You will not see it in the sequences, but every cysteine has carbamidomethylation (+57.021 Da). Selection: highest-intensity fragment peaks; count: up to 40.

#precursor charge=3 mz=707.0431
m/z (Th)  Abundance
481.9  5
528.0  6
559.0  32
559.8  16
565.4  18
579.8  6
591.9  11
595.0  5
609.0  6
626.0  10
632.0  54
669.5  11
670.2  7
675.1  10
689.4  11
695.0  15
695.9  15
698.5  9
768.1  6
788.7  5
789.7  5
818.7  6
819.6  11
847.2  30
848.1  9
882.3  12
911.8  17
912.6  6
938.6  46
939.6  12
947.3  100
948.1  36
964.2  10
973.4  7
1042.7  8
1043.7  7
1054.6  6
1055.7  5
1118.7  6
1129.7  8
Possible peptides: {"LIAEGTFTKEEVQQVRDR": "probable"}
Modifications: none
Formula: C91H151N27O31
Calculated mass: 2118.1069 Da
Precursor mass error: +0.3 ppm
Explained intensity: 43%
Cleavages seen: 8 of 17
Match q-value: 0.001
Protein: 2-oxoglutarate dehydrogenase, mitochondrial (CHLRE_12g537200v5, A0A2K3D581)
Protein positions: 541-558
Observed mass: 2118.107 Da
What each peak is: [(579.8, "y9 2+"), (632.0, "y16 3+"), (669.5, "y17 3+"), (768.1, "y12 2+"), (818.7, "y13 2+"), (847.2, "y14 2+"), (882.3, "y7-H2O"), (911.8, "y15 2+"), (947.3, "y16 2+"), (964.2, "b17-H2O 2+"), (973.4, "b17 2+")]

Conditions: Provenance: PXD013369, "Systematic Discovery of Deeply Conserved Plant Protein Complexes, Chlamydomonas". Sample species: Chlamydomonas reinhardtii. The sample: run type: fraction series; strain: UTEX 2337 (cell wall-less); material: whole cells; extract: nuclear extract (CelLytic PN kit); method: size exclusion fractionation (BioSep-SEC-s4000), Orbitrap Fusion; fraction: 27. Peptides were produced with trypsin as the protease. Expect fragment mass errors of up to 0.5 m/z.